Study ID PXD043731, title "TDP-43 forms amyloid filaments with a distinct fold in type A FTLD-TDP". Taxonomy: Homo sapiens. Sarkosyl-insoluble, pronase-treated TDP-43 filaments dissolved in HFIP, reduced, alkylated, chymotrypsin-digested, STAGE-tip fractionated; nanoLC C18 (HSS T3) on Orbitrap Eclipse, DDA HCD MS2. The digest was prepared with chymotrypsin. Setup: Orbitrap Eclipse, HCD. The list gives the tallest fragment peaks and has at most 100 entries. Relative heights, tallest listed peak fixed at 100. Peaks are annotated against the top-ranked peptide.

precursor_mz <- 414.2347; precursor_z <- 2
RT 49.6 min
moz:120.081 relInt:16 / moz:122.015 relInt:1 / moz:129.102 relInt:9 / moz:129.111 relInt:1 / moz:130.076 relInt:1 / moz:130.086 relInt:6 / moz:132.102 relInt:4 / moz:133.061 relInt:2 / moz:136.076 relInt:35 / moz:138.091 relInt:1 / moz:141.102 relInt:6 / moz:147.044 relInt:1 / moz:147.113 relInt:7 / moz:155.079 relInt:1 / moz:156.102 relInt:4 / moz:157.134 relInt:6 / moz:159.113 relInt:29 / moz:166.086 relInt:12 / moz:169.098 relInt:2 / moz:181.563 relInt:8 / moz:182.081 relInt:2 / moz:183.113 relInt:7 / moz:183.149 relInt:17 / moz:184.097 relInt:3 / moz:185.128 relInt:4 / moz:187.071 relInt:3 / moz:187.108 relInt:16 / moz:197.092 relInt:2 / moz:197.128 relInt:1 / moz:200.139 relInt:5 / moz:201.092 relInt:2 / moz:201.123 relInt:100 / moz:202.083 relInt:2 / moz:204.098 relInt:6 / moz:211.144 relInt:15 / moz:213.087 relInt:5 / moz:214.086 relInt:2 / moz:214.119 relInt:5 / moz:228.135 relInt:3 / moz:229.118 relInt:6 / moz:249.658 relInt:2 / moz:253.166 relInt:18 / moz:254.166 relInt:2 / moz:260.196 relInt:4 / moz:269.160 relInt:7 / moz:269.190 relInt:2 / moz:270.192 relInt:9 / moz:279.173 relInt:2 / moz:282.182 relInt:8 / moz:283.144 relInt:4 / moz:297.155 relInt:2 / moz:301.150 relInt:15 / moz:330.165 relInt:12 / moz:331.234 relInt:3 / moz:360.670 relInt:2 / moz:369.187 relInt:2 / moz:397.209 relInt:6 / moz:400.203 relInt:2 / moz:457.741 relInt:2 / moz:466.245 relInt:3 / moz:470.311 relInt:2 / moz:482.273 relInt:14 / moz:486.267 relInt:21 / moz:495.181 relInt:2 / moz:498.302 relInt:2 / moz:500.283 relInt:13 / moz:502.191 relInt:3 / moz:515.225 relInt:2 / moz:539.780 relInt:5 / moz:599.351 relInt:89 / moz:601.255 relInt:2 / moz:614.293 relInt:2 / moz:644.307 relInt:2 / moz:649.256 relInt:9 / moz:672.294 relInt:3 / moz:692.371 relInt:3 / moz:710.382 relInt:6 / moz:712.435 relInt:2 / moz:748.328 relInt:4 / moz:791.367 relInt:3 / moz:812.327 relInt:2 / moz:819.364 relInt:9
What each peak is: 330.165 = y3 +PDV; 486.267 = y4 +R; 599.351 = y5 +L; 712.435 = y6 +L; 229.118 = b2 +DL; 498.302 = b4 +LR; 249.658 = b4^2; 710.382 = b6 +PD; 692.371 = b6-H2O; 201.123 = a2; 470.311 = a4; 369.187 = internal-RPD; 482.273 = internal-LRPD
Peptide call: DLLRPDV
Confidence in the match: secure
Molecular formula: C36H62N10O12 | Monoisotopic mass: 826.4549 Da | Error: -0.0 ppm | Explained intensity: 39% | Bond coverage: 5 of 6 | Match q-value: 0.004 | From protein: Clathrin heavy chain 1 (CLTC, Q00610) | Location: 1575-1581 | Peptide ends: one end was not made by the enzyme